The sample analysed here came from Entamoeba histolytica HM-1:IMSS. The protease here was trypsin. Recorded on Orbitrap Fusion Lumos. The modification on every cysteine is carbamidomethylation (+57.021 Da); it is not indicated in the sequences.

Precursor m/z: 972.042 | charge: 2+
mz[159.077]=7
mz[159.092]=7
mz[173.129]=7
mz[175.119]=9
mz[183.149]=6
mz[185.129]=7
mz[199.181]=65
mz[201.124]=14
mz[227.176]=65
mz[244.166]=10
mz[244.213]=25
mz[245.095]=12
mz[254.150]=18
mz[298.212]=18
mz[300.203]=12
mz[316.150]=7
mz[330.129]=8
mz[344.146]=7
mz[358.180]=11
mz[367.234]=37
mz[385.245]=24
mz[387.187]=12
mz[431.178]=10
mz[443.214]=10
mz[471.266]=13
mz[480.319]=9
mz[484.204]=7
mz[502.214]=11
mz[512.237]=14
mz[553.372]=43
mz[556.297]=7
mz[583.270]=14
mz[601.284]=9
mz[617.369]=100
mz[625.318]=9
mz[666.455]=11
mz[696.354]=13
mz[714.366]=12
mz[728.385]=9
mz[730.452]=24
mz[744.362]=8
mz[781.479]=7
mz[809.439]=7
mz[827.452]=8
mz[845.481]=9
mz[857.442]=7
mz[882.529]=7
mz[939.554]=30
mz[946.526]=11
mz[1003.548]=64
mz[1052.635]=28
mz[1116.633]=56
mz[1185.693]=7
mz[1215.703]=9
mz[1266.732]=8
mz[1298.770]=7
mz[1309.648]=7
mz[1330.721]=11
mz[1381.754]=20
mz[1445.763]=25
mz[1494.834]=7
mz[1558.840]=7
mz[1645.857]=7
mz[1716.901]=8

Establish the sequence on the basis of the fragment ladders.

The precursor appears at m/z 972.042 with charge 2+; its neutral mass is 1942.069 Da.

y ions, from the C-terminus, starting at water plus a proton (19.018):
y? 617.369: +598.351 = an unassigned stretch
y? 730.452: +113.083 = L/I
y? 845.481: +115.029 = D
y? 946.526: +101.045 = T
y? 1003.548: +57.022 = G
y? 1116.633: +113.085 = L/I
y? 1215.703: +99.070 = V
y? 1330.721: +115.018 = D
y? 1445.763: +115.042 = D
y? 1558.840: +113.077 = L/I
y? 1716.901: +158.061 = tentatively A + S, or G + T, order unknown
Between the last y ion and the whole peptide (MH+): 226.18 = a mass that would fit L/I + L/I

Starting from a proton (1.007), the b series reads from the N-terminus:
b2 227.176: +226.169 = a mass that would fit L/I + L/I
b3 298.212: +71.036 = A
b4 385.245: +87.033 = S
b? 728.385: +343.140 = an unassigned stretch
b? 827.452: +99.067 = V

What the steps support is [226.169 Da]ASLDDVLGTDL[598.351 Da]; they leave the rest open. Leu and Ile weigh the same, so both are written L.

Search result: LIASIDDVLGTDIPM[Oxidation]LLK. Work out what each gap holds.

226.169 Da is LI, whose residues add up to 226.168.
598.351 Da is PM[Oxidation]LLK, whose residues add up to 598.351.
Peptide mass: 1942.070 Da (calculated).

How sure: almost certain, 99%
Fragment annotation:
159.077	int(AS)
173.129	int(SI-CO)
185.129	int(IA)
199.181	a2
201.124	int(SI)
227.176	b2
245.095	int(PM[Oxidation])
298.212	b3
316.150	int(SID)
330.129	int(DDV)
344.146	int(IDD)
358.180	int(IPM[Oxidation])
367.234	b4-H2O
385.245	b4
387.187	int(ASID)
431.178	int(SIDD)
443.214	int(IDDV)
471.266	int(IPM[Oxidation]L)
480.319	b5-H2O
553.372	y5-CH4SO
617.369	y5
666.455	y6-CH4SO
728.385	b7
730.452	y6
781.479	y7-CH4SO
809.439	b8-H2O
827.452	b8
845.481	y7
882.529	y8-CH4SO
939.554	y9-CH4SO
946.526	y8
1003.548	y9
1052.635	y10-CH4SO
1116.633	y10
1215.703	y11
1266.732	y12-CH4SO
1330.721	y12
1381.754	y13-CH4SO
1445.763	y13
1494.834	y14-CH4SO
1558.840	y14
1716.901	y16